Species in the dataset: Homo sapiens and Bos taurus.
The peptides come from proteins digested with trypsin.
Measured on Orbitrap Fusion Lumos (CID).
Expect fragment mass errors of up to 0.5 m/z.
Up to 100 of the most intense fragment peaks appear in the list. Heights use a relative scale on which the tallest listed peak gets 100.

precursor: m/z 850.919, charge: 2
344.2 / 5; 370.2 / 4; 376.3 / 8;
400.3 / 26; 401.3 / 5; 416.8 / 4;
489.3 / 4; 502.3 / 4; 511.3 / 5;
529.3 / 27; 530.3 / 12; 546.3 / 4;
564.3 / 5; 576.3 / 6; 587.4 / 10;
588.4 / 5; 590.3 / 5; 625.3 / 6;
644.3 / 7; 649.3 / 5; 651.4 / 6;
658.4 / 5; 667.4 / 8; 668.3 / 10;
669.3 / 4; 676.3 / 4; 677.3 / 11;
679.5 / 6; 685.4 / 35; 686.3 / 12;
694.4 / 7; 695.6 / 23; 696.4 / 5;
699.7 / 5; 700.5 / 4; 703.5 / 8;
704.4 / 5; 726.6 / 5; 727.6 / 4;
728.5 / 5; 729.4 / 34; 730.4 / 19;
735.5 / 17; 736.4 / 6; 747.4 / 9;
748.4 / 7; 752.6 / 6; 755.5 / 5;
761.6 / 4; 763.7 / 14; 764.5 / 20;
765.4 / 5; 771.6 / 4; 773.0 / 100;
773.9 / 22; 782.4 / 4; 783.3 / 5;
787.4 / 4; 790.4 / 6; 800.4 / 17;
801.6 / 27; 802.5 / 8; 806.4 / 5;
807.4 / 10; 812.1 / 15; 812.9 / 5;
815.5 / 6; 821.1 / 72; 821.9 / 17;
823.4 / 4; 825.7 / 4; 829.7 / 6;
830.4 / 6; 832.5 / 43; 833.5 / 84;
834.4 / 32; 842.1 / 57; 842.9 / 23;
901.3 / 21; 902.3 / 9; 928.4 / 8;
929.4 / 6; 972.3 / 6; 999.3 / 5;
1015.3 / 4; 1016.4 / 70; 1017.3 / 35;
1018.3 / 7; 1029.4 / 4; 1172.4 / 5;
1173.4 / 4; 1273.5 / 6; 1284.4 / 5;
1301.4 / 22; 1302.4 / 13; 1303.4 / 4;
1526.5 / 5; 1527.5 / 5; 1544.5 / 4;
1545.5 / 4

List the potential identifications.
(tmt)-NWGGQEDREPAGR
Est. probability: 99%

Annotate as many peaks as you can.
b7 = 1016.4, parent-H2O^2+ = 842.1, b7 iso1 = 1017.3, y6 = 685.4, y5 = 529.3, y4 = 400.3, parent-NH3^2+ = 842.9, b9 = 1301.4, b6 = 901.3, y7 = 800.4, b11^2+ = 735.5, b9 iso1 = 1302.4, y6 iso1 = 686.3, y6-NH3 = 668.3, b3 = 587.4, b6 iso1 = 902.3, y6-H2O = 667.4, b4 = 644.3, y4 iso1 = 401.3, y7-NH3 = 783.3, b5-NH3 = 755.5, b1 = 344.2, b3 iso1 = 588.4, y5-H2O = 511.3, y7-H2O = 782.4, a2 = 502.3, y6-NH3 iso1 = 669.3

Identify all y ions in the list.
y4, y5, y6 and y7.

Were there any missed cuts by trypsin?
The chain stayed uncut after R8, which makes 1.